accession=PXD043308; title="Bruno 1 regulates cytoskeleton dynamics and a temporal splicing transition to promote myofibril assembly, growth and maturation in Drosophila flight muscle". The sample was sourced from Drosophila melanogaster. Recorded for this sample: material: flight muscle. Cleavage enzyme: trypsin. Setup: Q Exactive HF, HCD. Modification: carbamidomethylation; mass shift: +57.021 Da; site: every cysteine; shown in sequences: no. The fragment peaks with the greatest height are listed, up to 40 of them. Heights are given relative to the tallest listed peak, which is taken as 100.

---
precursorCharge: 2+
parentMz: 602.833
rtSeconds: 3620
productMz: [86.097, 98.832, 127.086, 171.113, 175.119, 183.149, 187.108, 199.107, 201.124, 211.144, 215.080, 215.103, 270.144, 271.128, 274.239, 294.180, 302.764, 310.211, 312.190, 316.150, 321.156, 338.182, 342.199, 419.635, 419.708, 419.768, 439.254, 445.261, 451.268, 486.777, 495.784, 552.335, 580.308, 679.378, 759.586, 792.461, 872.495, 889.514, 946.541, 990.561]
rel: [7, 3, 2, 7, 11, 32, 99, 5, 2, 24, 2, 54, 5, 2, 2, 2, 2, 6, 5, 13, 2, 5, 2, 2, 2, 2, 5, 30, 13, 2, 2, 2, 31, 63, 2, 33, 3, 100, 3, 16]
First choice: DVTPLVEIYR (99%)
Molecular formula: C55H89N13O17
Intensity explained: 95%
Backbone bonds with an ion: 8 of 9
Protein: Fat-body protein 1 (Fbp1, Q04691)
Position in protein: 910-919
Organism: Drosophila melanogaster
Precursor neutral mass: 1203.651 Da
Specificity: one end was not made by the enzyme
Residues whose order the peaks leave open: D1-V2
Ions assigned: y1 175.12; y2 338.18; y3 451.27; y4 580.31; y5 679.38; y6 792.46; y7 889.51; y7++ 445.26; y8 990.56; y8++ 495.78; b2 215.10; b3 316.15; y2-NH3 321.16; y7-NH3 872.50; y8-H2O++ 486.78; a2 187.11; internal-TP-CO 171.11; internal-PL-CO 183.15; internal-TP 199.11; internal-VT 201.12; internal-PL 211.14; internal-TPL-H2O 294.18; internal-PLV 310.21; internal-TPL 312.19; internal-PLVE 439.25; internal-PLVEI 552.34; immonium L/I 86.10